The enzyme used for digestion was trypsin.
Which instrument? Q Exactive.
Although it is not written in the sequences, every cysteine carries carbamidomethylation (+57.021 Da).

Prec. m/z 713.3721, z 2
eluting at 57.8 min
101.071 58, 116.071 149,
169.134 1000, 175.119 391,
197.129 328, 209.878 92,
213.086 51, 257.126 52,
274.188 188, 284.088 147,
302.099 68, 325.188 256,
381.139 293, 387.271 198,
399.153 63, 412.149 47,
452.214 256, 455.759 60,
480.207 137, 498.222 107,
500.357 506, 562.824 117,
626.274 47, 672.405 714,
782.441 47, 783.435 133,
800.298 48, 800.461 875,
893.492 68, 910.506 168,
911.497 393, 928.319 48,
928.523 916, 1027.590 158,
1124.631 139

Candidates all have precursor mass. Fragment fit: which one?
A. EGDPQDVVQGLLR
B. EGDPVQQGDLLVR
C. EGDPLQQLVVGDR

Pick B, EGDPVQQGDLLVR.

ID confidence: very high, 99%
Fragment ions: y1+ +R 175.119, y2+ +V 274.188, y3+ +L 387.271, y4+ +L 500.357, y6+ +GD 672.405, y7+ +Q 800.461, y8+ +Q 928.523, y9+ +V 1027.590, y10+ +P 1124.631, y10++ 562.824, b3+ +EGD 302.099, b4+ +P 399.153, b5+ +V 498.222, b6+ +Q 626.274, y7-NH3+ 783.435, y8-H2O+ 910.506, y8-NH3+ 911.497, y8-H2O++ 455.759, b3-H2O+ 284.088, b4-H2O+ 381.139, b5-H2O+ 480.207, PV-CO internal 169.134, PV internal 197.129, DP internal 213.086, QQ internal 257.126, PVQ internal 325.188, immonium Q 101.071